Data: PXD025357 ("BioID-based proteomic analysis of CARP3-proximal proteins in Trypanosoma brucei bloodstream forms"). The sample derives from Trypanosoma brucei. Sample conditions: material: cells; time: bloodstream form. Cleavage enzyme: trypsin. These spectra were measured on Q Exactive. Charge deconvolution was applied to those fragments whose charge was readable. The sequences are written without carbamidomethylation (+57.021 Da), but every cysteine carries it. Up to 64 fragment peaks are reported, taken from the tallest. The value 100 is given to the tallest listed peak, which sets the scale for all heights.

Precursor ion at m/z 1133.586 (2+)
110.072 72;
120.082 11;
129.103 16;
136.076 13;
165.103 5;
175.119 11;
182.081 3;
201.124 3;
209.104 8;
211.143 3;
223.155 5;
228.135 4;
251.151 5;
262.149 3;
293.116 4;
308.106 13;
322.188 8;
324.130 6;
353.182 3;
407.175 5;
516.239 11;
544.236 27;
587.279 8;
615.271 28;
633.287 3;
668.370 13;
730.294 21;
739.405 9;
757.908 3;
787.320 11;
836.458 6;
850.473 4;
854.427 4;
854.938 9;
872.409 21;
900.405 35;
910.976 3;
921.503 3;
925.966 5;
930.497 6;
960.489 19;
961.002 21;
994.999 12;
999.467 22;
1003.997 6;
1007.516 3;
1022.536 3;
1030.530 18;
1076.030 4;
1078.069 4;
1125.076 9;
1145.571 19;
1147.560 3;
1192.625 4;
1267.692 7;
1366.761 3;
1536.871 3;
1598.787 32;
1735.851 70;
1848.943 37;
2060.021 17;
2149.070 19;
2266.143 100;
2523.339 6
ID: FCVHADGIVGGSTLLAHIASAAV
Estimated probability: 0.99
Modified residues: only the fixed ones | Cleavages seen: 15 of 22 | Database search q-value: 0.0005 | Protein match: 3-methylcrotonyl-CoA carboxylase, putative (Tb08.10K10.840, Q57YQ4)
Annotation:
mz,ion
2266.14,p
110.07,immonium H
1735.85,b17
1848.94,b18
900.41,b8
1598.79,b16
615.27,b5
544.24,b4
999.47,b9
730.29,b6
872.41,a8
960.49,b19++
2149.07,b22
1030.53,b21-H2O++
2060.02,b21-H2O
308.11,b2
668.37,y7
995.00,b20-H2O++
787.32,b7
120.08,immonium F
516.24,a4
739.41,y8
1125.08,p-NH3++
209.10,internal-HA
322.19,internal-LAH
1267.69,y14
930.50,y20++
1004.00,b20++
324.13,internal-HAD
251.15,internal-HI
407.18,b3
223.16,internal-HI-CO
921.50,y20-H2O++
1366.76,y15
1536.87,y17